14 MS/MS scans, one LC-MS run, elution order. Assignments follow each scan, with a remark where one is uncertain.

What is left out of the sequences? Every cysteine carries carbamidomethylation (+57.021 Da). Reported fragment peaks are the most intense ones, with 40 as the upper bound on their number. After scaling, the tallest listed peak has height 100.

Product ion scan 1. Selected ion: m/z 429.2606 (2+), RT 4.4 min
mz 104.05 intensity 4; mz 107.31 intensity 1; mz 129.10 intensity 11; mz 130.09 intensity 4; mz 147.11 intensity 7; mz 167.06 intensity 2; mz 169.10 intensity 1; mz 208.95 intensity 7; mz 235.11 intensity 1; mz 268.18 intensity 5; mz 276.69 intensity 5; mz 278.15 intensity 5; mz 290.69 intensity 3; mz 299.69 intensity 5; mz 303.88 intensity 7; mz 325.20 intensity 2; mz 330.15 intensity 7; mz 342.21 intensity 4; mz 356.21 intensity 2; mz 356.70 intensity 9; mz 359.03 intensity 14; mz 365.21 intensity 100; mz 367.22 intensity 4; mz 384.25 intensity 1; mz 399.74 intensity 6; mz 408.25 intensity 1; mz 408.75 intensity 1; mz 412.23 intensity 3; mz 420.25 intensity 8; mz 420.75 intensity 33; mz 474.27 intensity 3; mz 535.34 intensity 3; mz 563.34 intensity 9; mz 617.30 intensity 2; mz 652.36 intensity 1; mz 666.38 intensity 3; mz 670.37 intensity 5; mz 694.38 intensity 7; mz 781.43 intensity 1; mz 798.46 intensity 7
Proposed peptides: {"RARPVMK": 0.80}
Precursor neutral mass: 856.507 Da
Fragment assignments: 147.11 [y1], 278.15 [y2], 474.27 [y4], 384.25 [b3], 290.69 [b5^2+], 356.21 [b6^2+], 129.10 [y1-H2O], 130.09 [y1-NH3], 367.22 [b3-NH3], 563.34 [b5-NH3], 694.38 [b6-NH3], 420.25 [parent-H2O^2+], 420.75 [parent-NH3^2+], 325.20 [internal ARP], 104.05 [immonium M]

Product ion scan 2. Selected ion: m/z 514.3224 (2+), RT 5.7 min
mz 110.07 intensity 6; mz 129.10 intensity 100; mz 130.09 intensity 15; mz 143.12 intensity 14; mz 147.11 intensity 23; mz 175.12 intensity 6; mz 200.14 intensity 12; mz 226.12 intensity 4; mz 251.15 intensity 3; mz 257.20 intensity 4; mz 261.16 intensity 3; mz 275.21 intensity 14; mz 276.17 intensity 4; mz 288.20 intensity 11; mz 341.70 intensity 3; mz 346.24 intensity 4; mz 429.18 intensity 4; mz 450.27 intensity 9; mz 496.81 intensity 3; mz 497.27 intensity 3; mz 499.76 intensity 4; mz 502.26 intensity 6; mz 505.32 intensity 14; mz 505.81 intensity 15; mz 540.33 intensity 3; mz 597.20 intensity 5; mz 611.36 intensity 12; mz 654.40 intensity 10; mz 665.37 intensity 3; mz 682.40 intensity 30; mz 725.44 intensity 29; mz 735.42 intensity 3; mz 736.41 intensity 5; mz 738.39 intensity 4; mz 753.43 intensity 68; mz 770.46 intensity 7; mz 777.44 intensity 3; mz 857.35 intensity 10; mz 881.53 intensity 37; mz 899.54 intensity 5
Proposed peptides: {"QRALAAAAKK": 0.99}
Cleavages seen: 5 of 9
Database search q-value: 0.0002
Precursor neutral mass: 1026.630 Da
Stretches of unproven order: Q1-A5
Fragment assignments: 147.11 [y1], 275.21 [y2], 346.24 [y3], 540.33 [b5], 611.36 [b6], 682.40 [b7], 341.70 [b7^2+], 753.43 [b8], 881.53 [b9], 129.10 [y1-H2O], 130.09 [y1-NH3], 257.20 [y2-H2O], 665.37 [b7-NH3], 735.42 [b8-H2O], 736.41 [b8-NH3], 654.40 [a7], 725.44 [a8], 505.32 [parent-H2O^2+], 505.81 [parent-NH3^2+], 200.14 [internal AK]

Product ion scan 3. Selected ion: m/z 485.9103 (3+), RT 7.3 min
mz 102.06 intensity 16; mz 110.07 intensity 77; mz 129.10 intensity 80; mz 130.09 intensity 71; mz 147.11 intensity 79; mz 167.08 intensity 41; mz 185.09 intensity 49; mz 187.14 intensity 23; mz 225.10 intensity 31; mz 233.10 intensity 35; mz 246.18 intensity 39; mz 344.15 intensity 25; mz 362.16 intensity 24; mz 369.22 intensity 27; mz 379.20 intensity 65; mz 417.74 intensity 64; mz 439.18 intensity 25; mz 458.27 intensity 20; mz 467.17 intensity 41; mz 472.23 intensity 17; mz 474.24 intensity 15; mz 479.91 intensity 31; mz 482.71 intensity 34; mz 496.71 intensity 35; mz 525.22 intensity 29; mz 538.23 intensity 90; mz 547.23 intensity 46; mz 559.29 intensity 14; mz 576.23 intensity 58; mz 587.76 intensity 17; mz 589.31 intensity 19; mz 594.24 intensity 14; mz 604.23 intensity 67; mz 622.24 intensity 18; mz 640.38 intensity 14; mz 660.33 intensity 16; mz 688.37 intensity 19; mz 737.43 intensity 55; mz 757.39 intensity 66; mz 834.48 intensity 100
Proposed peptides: {"EMSHHPPGHTVVK": 0.90}
Cleavages seen: 5 of 12
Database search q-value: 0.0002
Precursor neutral mass: 1454.709 Da
Stretches of unproven order: E1-H5, G8-V11
Fragment assignments: 147.11 [y1], 246.18 [y2], 640.38 [y6], 737.43 [y7], 369.22 [y7^2+], 834.48 [y8], 417.74 [y8^2+], 622.24 [b5], 129.10 [y1-H2O], 130.09 [y1-NH3], 589.31 [y11-H2O^2+], 467.17 [b4-H2O], 604.23 [b5-H2O], 496.71 [b9-H2O^2+], 547.23 [b10-H2O^2+], 102.06 [a1], 233.10 [a2], 594.24 [a5], 479.91 [parent-H2O^3+], 225.10 [internal SH], 344.15 [internal SHH-H2O], 362.16 [internal SHH], 110.07 [immonium H]

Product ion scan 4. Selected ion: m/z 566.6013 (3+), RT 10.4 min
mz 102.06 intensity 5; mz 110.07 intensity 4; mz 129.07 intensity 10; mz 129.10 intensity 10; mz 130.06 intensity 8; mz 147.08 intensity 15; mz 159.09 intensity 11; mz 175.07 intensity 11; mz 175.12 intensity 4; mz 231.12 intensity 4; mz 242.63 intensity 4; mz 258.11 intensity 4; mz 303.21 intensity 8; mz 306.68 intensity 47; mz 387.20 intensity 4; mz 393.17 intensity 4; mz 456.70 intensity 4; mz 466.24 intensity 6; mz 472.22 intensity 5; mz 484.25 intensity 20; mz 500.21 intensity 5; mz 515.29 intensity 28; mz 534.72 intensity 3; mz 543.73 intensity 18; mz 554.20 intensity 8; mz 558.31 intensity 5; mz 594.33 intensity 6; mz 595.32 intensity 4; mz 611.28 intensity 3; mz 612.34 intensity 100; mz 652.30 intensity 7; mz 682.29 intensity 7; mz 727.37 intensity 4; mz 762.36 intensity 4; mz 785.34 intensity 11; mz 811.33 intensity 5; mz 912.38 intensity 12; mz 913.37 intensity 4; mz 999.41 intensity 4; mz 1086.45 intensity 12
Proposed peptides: {"SSTEKHDWDPPDRK": 0.90}
Cleavages seen: 6 of 13
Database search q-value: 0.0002
Precursor neutral mass: 1696.782 Da
Stretches of unproven order: T3-D7, P11-D12, R13-K14
Fragment assignments: 303.21 [y2], 515.29 [y4], 612.34 [y5], 306.68 [y5^2+], 727.37 [y6], 762.36 [y12^2+], 175.07 [b2], 785.34 [b7], 393.17 [b7^2+], 1086.45 [b9], 543.73 [b9^2+], 129.10 [y1-H2O], 594.33 [y5-H2O], 595.32 [y5-NH3], 258.11 [b3-H2O], 652.30 [b6-H2O], 534.72 [b9-H2O^2+], 147.08 [a2], 466.24 [internal PPDR], 554.20 [internal HDWD], 102.06 [immonium E], 110.07 [immonium H], 159.09 [immonium W]

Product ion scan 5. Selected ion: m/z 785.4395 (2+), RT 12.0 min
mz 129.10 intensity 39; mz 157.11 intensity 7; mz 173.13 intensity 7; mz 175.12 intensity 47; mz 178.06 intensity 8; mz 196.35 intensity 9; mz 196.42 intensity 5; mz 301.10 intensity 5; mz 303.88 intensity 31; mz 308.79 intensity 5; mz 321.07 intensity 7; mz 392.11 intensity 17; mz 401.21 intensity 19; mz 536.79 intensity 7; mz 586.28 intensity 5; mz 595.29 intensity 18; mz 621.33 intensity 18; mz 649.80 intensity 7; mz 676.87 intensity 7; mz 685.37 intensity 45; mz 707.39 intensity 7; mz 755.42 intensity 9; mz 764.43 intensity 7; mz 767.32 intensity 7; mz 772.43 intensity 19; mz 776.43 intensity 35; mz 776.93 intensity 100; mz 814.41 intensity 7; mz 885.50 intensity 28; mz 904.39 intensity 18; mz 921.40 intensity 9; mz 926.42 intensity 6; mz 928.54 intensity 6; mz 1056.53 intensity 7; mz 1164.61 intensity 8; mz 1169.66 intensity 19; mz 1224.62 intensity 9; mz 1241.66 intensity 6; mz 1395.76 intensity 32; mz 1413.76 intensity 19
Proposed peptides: {"SIKGKLEEQRPER": 0.99}
Cleavages seen: 6 of 12
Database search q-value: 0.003
Precursor neutral mass: 1568.864 Da
Stretches of unproven order: S1-K3, G4-K5, L6-E7, Q9-R10, P11-E12
Fragment assignments: 175.12 [y1], 401.21 [y3], 685.37 [y5], 814.41 [y6], 1056.53 [y8], 1241.66 [y10], 621.33 [y10^2+], 885.50 [b8], 1169.66 [b10], 1395.76 [b12], 157.11 [y1-H2O], 926.42 [y7-NH3], 1224.62 [y10-NH3], 676.87 [y11-NH3^2+], 173.13 [a2], 776.43 [parent-H2O^2+], 776.93 [parent-NH3^2+]

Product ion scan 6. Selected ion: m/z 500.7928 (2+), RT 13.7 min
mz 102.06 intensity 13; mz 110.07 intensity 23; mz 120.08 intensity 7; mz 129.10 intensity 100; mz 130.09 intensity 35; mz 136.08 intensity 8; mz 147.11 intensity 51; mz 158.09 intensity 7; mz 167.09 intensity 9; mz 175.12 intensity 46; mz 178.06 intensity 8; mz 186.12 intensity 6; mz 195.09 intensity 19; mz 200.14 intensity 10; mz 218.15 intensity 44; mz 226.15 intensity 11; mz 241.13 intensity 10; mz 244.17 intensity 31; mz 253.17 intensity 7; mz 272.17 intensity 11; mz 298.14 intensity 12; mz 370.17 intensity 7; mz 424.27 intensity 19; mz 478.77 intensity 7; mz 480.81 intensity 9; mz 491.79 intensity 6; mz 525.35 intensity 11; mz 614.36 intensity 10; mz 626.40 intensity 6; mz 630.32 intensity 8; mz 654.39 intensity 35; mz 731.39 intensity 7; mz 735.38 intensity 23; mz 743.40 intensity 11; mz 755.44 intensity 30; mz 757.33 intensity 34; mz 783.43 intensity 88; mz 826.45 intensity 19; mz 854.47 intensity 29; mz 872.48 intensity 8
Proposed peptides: {"LRALAEEAK": 0.99}
Cleavages seen: 5 of 8
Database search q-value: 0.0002
Precursor neutral mass: 999.571 Da
Stretches of unproven order: L1-R2, A3-A5
Fragment assignments: 147.11 [y1], 218.15 [y2], 731.39 [y7], 525.35 [b5], 654.39 [b6], 783.43 [b7], 854.47 [b8], 129.10 [y1-H2O], 130.09 [y1-NH3], 200.14 [y2-H2O], 253.17 [b2-NH3], 626.40 [a6], 755.44 [a7], 491.79 [parent-H2O^2+], 102.06 [immonium E]

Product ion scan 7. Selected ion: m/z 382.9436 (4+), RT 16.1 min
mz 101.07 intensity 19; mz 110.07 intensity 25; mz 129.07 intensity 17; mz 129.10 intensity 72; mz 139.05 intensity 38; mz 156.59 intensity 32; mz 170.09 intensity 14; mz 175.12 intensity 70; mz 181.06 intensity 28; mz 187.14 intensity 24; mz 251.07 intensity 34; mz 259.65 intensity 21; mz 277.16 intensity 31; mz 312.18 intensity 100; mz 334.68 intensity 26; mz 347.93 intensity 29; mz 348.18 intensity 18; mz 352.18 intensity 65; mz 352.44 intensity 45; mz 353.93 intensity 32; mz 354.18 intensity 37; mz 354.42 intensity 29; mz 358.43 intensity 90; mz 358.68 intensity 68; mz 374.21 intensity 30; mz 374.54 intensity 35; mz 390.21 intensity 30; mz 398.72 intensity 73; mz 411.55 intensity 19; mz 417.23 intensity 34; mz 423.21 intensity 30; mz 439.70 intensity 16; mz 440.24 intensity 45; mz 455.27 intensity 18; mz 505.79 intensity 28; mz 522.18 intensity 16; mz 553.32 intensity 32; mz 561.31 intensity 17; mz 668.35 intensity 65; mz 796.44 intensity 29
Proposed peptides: {"NM[+15.9949]EQTIKDLQHR": 0.99}
Cleavages seen: 8 of 11
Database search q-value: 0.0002
Precursor neutral mass: 1527.745 Da
Stretches of unproven order: N1-Q4
Fragment assignments: 175.12 [y1], 312.18 [y2], 156.59 [y2^2+], 440.24 [y3], 553.32 [y4], 277.16 [y4^2+], 668.35 [y5], 334.68 [y5^2+], 796.44 [y6], 398.72 [y6^2+], 455.27 [y7^2+], 505.79 [y8^2+], 423.21 [y3-NH3], 390.21 [y6-NH3^2+], 561.31 [y9-NH3^2+], 101.07 [immonium Q], 110.07 [immonium H]

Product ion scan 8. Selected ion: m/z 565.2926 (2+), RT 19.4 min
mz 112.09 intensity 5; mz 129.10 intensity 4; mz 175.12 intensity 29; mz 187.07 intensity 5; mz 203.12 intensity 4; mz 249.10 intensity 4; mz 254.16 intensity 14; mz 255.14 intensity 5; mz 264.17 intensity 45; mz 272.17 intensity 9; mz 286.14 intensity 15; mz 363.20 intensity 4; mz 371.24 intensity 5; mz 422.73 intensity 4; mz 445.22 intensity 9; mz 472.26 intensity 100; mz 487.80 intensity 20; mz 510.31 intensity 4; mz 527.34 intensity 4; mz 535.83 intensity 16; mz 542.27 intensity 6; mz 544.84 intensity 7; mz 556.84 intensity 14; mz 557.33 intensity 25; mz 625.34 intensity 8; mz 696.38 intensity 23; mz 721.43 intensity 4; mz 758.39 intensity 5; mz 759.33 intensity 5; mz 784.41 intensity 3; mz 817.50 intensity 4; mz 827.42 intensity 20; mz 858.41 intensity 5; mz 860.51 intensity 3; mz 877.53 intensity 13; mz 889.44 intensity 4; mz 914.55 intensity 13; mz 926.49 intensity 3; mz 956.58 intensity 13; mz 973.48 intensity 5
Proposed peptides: {"ADVMADRVPR": 0.99}
Cleavages seen: 6 of 9
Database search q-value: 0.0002
Precursor neutral mass: 1128.571 Da
Stretches of unproven order: A1-D2, M4-D6
Fragment assignments: 175.12 [y1], 272.17 [y2], 371.24 [y3], 527.34 [y4], 422.73 [y7^2+], 472.26 [y8^2+], 187.07 [b2], 286.14 [b3], 858.41 [b8], 254.16 [y2-H2O], 255.14 [y2-NH3], 510.31 [y4-NH3], 625.34 [y5-NH3], 696.38 [y6-NH3], 827.42 [y7-NH3], 926.49 [y8-NH3], 112.09 [immonium R-NH3]

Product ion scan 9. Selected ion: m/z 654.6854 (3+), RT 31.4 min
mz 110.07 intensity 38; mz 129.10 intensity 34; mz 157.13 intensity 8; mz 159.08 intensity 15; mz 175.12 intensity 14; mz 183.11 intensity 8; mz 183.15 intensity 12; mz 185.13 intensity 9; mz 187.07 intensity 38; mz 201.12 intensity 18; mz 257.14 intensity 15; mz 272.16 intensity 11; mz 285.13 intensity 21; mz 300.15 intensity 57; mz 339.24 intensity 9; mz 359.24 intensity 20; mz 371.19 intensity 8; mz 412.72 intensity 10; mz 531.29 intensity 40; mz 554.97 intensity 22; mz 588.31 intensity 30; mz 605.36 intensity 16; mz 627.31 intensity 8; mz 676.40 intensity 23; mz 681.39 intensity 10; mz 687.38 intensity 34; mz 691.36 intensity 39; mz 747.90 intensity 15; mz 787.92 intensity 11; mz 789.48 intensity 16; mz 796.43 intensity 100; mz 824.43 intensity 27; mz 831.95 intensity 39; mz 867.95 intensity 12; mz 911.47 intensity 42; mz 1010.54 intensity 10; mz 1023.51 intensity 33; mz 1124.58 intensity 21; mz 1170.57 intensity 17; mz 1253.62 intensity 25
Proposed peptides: {"GEIAPLKENVSHVNDLAR": 0.99}
Cleavages seen: 14 of 17
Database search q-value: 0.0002
Precursor neutral mass: 1961.034 Da
Stretches of unproven order: G1-E2, N14-D15, L16-A17
Fragment assignments: 175.12 [y1], 359.24 [y3], 588.31 [y5], 687.38 [y6], 824.43 [y7], 412.72 [y7^2+], 911.47 [y8], 1010.54 [y9], 1124.58 [y10], 1253.62 [y11], 627.31 [y11^2+], 691.36 [y12^2+], 747.90 [y13^2+], 796.43 [y14^2+], 831.95 [y15^2+], 554.97 [y15^3+], 187.07 [b2], 300.15 [b3], 371.19 [b4], 787.92 [y14-NH3^2+], 159.08 [a2], 272.16 [a3], 157.13 [internal IA-CO], 185.13 [internal IA], 339.24 [internal PLK], 681.39 [internal PLKENV], 110.07 [immonium H]

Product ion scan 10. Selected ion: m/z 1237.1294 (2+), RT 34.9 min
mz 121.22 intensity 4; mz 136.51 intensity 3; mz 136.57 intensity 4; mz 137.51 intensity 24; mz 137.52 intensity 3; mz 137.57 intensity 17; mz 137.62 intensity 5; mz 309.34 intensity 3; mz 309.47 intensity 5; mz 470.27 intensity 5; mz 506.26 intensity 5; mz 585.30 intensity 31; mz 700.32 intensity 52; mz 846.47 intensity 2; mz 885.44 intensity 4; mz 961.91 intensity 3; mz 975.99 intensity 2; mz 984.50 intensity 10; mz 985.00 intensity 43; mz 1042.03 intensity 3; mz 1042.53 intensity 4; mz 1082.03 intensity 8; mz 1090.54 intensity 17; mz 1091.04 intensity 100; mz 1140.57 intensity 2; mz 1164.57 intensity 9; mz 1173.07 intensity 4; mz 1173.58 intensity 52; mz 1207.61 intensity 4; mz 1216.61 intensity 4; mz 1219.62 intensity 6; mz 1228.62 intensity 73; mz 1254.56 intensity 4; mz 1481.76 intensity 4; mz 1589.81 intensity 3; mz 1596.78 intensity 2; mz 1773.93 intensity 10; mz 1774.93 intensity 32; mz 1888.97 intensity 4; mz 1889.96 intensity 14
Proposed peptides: {"RIAEDDGKPRPAFSNALEPDFK": 0.90}
Cleavages seen: 6 of 21
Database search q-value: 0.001
Precursor neutral mass: 2472.244 Da
Stretches of unproven order: R1-E4, G7-K8, P9-E18, P19-D20, F21-K22
Fragment assignments: 506.26 [y4], 1773.93 [y16], 470.27 [b4], 585.30 [b5], 700.32 [b6], 885.44 [b8], 984.50 [b18^2+], 1090.54 [b20^2+], 975.99 [b18-NH3^2+], 1082.03 [b20-NH3^2+], 1228.62 [parent-NH3^2+]

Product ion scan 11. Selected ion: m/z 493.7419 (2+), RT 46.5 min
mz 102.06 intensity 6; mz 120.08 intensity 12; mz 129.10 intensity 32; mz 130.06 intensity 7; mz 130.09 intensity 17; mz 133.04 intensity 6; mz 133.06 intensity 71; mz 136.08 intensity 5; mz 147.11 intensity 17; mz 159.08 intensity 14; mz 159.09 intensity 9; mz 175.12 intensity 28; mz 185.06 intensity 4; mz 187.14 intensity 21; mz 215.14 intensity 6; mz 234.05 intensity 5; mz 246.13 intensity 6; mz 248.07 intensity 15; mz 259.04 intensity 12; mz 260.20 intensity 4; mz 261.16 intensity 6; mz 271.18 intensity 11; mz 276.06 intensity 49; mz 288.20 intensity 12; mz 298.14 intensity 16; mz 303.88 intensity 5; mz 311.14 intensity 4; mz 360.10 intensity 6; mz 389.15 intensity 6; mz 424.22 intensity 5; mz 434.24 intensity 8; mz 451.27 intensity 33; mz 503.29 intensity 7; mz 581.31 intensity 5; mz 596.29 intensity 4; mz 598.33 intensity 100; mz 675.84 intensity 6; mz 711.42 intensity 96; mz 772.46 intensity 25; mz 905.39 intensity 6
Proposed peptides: {"DCLFYLR": 0.99}
Cleavages seen: 5 of 6
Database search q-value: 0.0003
Precursor neutral mass: 985.469 Da
Stretches of unproven order: D1-C2
Fragment assignments: 175.12 [y1], 288.20 [y2], 451.27 [y3], 598.33 [y4], 711.42 [y5], 276.06 [b2], 389.15 [b3], 271.18 [y2-NH3], 434.24 [y3-NH3], 581.31 [y4-NH3], 248.07 [a2], 261.16 [internal LF], 311.14 [internal FY], 424.22 [internal LFY], 120.08 [immonium F], 133.04 [immonium C(cam)], 136.08 [immonium Y]

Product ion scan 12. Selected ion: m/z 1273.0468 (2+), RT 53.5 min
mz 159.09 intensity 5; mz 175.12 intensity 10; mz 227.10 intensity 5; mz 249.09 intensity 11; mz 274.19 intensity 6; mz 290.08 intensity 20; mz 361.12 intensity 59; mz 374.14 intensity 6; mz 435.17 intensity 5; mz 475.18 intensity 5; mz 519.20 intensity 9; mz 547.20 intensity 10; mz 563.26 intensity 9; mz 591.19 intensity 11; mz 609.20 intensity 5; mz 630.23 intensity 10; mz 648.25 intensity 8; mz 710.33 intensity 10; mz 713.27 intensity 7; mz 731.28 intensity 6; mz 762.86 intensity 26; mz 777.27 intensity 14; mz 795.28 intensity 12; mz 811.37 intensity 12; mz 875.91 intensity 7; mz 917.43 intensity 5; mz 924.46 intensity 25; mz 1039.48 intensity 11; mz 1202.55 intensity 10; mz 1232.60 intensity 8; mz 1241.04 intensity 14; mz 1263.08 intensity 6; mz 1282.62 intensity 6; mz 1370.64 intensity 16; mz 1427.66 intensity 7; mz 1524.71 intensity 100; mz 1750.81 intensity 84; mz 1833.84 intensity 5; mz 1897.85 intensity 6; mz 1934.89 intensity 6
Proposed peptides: {"CEAWTM[+15.9949]PEPGPAYDLTFCEVR": 0.99}
Cleavages seen: 16 of 20
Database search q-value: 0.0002
Precursor neutral mass: 2544.079 Da
Stretches of unproven order: C1-E2, P7-E8, P11-A12, C18-E19
Fragment assignments: 175.12 [y1], 274.19 [y2], 563.26 [y4], 710.33 [y5], 811.37 [y6], 924.46 [y7], 1039.48 [y8], 1202.55 [y9], 1370.64 [y11], 1427.66 [y12], 1524.71 [y13], 762.86 [y13^2+], 1750.81 [y15], 875.91 [y15^2+], 1897.85 [y16], 290.08 [b2], 361.12 [b3], 547.20 [b4], 795.28 [b6], 1833.84 [y16-CH4SO], 1934.89 [y17-CH4SO], 630.23 [b5-H2O], 731.28 [b6-CH4SO], 777.27 [b6-H2O], 519.20 [a4], 1241.04 [parent-CH4SO^2+], 227.10 [internal PE], 249.09 [internal TM[+15.9949]], 374.14 [internal M[+15.9949]PE], 435.17 [internal WTM[+15.9949]], 475.18 [internal TM[+15.9949]PE], 159.09 [immonium W]

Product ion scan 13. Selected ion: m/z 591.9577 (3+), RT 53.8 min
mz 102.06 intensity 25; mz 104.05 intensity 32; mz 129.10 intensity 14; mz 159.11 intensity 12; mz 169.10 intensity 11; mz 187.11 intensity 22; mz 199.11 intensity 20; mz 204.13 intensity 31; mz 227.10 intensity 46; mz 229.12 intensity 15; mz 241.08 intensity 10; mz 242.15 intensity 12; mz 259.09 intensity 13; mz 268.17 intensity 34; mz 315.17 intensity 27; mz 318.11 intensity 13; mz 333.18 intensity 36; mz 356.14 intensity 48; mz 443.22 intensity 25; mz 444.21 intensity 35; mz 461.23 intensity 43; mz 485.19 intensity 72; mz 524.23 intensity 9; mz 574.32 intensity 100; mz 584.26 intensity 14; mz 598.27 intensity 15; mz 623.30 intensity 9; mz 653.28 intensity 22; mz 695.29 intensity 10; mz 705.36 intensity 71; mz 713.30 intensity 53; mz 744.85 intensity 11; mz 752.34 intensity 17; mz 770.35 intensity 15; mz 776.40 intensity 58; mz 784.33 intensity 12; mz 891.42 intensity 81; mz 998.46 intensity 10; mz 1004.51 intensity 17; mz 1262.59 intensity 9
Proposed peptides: {"VSVPEEELDAMLQEGK": 0.99}
Cleavages seen: 11 of 15
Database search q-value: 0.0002
Precursor neutral mass: 1772.851 Da
Stretches of unproven order: V1-S2, P4-E5, G15-K16
Fragment assignments: 204.13 [y2], 333.18 [y3], 461.23 [y4], 574.32 [y5], 705.36 [y6], 776.40 [y7], 891.42 [y8], 1004.51 [y9], 1262.59 [y11], 744.85 [y13^2+], 187.11 [b2], 770.35 [b7], 998.46 [b9], 129.10 [y1-H2O], 315.17 [y3-H2O], 443.22 [y4-H2O], 444.21 [y4-NH3], 169.10 [b2-H2O], 268.17 [b3-H2O], 623.30 [b6-H2O], 752.34 [b7-H2O], 159.11 [a2], 199.11 [internal PE-CO], 227.10 [internal PE], 229.12 [internal LD], 241.08 [internal EE-H2O], 242.15 [internal LQ], 259.09 [internal EE], 318.11 [internal DAM], 356.14 [internal PEE], 485.19 [internal PEEE], 598.27 [internal PEEEL], 713.30 [internal PEEELD], 102.06 [immonium E], 104.05 [immonium M]

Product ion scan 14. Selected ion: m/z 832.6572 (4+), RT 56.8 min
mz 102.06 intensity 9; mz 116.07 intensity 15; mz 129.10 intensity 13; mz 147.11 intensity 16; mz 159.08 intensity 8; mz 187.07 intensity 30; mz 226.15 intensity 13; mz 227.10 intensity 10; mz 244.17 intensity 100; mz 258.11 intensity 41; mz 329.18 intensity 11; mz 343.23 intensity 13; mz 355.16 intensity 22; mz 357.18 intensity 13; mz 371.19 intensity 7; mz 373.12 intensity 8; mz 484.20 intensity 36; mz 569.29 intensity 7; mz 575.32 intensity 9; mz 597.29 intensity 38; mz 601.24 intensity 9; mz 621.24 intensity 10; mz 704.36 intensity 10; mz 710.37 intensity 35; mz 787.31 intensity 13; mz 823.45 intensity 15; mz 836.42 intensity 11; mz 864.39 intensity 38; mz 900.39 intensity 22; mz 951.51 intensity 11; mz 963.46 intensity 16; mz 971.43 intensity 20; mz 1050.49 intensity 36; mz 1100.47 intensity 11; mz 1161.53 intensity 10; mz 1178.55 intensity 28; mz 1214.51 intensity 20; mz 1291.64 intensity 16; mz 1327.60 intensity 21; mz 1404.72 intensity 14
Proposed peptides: {"GEAVDEGEIAENLPEQEILIQSVCETMVPK": 0.99}
Cleavages seen: 21 of 29
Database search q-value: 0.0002
Precursor neutral mass: 3326.600 Da
Stretches of unproven order: G1-E2, D5-E6, G7-E8, P14-I18, T26-M27
Fragment assignments: 147.11 [y1], 244.17 [y2], 343.23 [y3], 575.32 [y5], 704.36 [y6], 864.39 [y7], 963.46 [y8], 1050.49 [y9], 1178.55 [y10], 1291.64 [y11], 1404.72 [y12], 187.07 [b2], 258.11 [b3], 357.18 [b4], 601.24 [b6], 787.31 [b8], 900.39 [b9], 971.43 [b10], 1100.47 [b11], 1214.51 [b12], 1327.60 [b13], 129.10 [y1-H2O], 226.15 [y2-H2O], 1161.53 [y10-NH3], 159.08 [a2], 329.18 [a4], 227.10 [internal PE], 355.16 [internal PEQ], 371.19 [internal QEI], 484.20 [internal PEQE], 597.29 [internal PEQEI], 710.37 [internal PEQEIL], 102.06 [immonium E]

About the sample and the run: The sample under study is from Homo sapiens. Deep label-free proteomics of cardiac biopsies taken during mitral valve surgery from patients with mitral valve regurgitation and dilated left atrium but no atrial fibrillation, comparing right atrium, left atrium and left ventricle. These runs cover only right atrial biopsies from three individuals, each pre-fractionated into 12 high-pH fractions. Conditions of this sample: material: right atrium biopsy; clinical group: mitral valve regurgitation; fraction: 9. Peptides were generated by digestion with trypsin. Setup: Q Exactive, HCD.